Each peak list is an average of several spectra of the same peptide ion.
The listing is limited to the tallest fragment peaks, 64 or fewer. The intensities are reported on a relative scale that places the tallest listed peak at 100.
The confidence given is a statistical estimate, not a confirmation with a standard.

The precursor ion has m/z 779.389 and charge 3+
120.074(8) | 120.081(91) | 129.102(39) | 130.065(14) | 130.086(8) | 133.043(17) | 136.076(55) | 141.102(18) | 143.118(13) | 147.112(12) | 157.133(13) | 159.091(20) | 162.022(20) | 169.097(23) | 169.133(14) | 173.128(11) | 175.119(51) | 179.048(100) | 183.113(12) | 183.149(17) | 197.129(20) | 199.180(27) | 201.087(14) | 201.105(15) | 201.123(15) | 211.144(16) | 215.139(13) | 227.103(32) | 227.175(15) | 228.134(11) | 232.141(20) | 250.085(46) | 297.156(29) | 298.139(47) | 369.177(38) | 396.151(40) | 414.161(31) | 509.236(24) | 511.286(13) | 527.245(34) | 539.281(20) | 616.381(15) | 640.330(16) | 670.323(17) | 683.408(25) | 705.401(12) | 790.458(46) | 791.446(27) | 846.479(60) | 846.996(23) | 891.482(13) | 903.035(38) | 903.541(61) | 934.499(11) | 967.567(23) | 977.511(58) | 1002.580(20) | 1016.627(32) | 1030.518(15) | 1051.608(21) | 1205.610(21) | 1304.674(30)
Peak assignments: 179.048: y1+, 250.085: y2+, 683.408: b7+, 846.479: b8+, 977.511: b9+, 1205.610: b11+, 1304.674: b12+, 169.097: b2-NH3+, 298.139: int PEA, 369.177: int PEAA, 539.281: int PEAAVA, 133.043: imm C(cam), 136.076: imm Y
Sequence: KGDVVAIYMPMVPEAAVAMLAC[Carbamidomethyl] - probable
Chemical formula: C103H170N24O29S4; Share of listed intensity explained: 33%; Backbone bonds with an ion: 7 of 21; Taxon: Escherichia coli

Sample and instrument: The biological source of the sample is Escherichia coli. Fragment ions were generated by HCD.